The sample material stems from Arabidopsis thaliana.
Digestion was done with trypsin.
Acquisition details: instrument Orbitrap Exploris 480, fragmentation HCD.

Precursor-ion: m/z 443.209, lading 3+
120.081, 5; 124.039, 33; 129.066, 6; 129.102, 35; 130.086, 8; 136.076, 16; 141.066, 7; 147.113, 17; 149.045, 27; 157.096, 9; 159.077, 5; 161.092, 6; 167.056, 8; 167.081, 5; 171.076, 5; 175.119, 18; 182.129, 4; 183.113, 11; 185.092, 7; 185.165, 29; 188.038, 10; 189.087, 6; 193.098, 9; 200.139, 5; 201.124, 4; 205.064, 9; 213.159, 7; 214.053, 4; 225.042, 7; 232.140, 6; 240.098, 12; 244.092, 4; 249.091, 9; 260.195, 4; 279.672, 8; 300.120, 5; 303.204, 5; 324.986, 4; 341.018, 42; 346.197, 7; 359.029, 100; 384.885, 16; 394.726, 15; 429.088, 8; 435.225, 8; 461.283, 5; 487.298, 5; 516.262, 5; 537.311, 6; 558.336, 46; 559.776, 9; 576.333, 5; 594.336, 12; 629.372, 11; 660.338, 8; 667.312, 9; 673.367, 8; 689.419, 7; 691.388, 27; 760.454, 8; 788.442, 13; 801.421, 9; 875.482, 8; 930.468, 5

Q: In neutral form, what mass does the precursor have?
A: The value is 1326.605 Da, the product of (m/z − 1.00728) and 3.

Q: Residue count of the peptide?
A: Residues: 13.

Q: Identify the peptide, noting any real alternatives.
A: GM[Oxidation]TM[Oxidation]SPPGPHGVK
Confidence in the match: 99%

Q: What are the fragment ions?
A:
y1-H2O	129.10
y7	691.39
y1	147.11
y8 2+	394.73
y8	788.44
y6	594.34
b2	205.06
y1-NH3	130.09
y9	875.48
y7 2+	346.20
b2-CH4SO	141.07
y5	537.31
y3	303.20

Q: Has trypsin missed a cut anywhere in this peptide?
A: Missed sites: 0.

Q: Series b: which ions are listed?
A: b2.

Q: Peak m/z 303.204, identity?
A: What appears at m/z 303.204 is y3, namely the last 3 residues (GVK), charge 1+.